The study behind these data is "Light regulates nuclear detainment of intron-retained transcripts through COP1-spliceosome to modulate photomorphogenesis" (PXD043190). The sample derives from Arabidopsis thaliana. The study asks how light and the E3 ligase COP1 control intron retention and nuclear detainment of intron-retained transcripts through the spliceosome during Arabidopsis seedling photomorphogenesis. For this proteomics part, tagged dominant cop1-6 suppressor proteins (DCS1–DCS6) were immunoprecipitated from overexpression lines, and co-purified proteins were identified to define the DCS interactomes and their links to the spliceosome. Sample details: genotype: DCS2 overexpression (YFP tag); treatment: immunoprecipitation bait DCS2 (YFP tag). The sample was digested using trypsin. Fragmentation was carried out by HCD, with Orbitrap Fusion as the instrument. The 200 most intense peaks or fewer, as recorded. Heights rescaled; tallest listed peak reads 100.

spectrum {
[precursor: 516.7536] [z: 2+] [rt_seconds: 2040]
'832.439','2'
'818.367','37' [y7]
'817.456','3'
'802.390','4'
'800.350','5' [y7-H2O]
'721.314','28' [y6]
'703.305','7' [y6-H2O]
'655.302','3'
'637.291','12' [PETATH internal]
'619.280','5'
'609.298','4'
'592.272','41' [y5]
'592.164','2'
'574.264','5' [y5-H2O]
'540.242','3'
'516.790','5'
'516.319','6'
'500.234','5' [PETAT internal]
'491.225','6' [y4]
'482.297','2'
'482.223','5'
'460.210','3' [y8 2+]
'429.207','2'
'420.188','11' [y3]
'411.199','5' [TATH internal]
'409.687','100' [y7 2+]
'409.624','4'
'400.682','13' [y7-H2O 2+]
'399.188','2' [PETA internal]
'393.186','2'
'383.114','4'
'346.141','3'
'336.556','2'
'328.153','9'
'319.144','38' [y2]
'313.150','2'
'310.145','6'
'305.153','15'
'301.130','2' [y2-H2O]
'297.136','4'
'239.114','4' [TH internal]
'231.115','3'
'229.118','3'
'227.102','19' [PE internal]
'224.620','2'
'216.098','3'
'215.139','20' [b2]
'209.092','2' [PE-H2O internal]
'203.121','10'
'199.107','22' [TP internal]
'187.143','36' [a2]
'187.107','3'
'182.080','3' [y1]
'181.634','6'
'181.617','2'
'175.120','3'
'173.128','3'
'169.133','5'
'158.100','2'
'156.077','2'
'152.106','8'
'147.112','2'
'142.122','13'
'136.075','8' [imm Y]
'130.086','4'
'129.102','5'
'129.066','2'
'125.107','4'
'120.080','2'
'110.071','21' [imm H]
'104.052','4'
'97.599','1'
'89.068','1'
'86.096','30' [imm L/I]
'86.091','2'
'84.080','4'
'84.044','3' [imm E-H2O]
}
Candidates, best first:
#1 LTPETATHY (0.99)
Elemental formula: C46H69N11O16
Calculated mass: 1031.4924 Da
Share of listed intensity explained: 71%
Backbone bonds with an ion: 8 of 8
Termini: one end was not made by the enzyme
Stretches of unproven order: none